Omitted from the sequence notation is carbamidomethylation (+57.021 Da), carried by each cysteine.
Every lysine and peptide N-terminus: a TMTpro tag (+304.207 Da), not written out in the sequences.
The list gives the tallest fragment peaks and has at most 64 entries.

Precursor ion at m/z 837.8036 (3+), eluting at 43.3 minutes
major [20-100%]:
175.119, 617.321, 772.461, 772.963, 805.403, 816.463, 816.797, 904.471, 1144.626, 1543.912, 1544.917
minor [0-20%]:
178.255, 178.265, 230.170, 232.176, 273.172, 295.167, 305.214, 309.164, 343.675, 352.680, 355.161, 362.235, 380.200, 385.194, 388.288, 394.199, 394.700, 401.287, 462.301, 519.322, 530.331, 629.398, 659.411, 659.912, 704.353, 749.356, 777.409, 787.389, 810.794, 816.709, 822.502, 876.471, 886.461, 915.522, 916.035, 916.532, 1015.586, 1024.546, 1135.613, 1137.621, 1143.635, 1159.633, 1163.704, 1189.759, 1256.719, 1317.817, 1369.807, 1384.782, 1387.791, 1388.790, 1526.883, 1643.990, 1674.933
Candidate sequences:
#1 GM(+15.99)GDSTVPEQQKVELLR | 0.90
Mods: oxidation on M2
Molecular formula: C95[13C]14H185N25[15N]4O35S
Calculated monoisotopic mass: 2510.3660 Da
Precursor error: +9.2 ppm
Matched intensity: 48%
Protein match: Carnitine O-acetyltransferase (Crat, P47934)
Protein's organism: Mus musculus
Neutral mass: 2510.389 Da
Stretches of unproven order: M2-D4, S5-V7, P8-E9, Q11-K12
Fragment matches: {"1544.917": "y10 isotope", "1543.912": "y10", "617.321": "b4-CH4SO", "772.963": "y10++ isotope", "904.471": "b7-CH4SO", "805.403": "b6-CH4SO", "175.119": "y1", "772.461": "y10++", "816.463": "prec-CH4SO+++", "401.287": "y3", "305.214": "intact tag", "704.353": "b5-CH4SO", "530.331": "y4", "1317.817": "y8", "362.235": "b1", "629.398": "y5", "1526.883": "y10-NH3", "916.035": "y13++", "1189.759": "y7", "659.912": "y8++ isotope", "659.411": "y8++"}

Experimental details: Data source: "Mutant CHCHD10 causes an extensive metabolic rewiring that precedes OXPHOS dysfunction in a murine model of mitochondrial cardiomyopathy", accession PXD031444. The sample originates from Mus musculus. Recorded for this sample: material: heart. Proteolysis was carried out with trypsin. Measured on Orbitrap Fusion Lumos (HCD).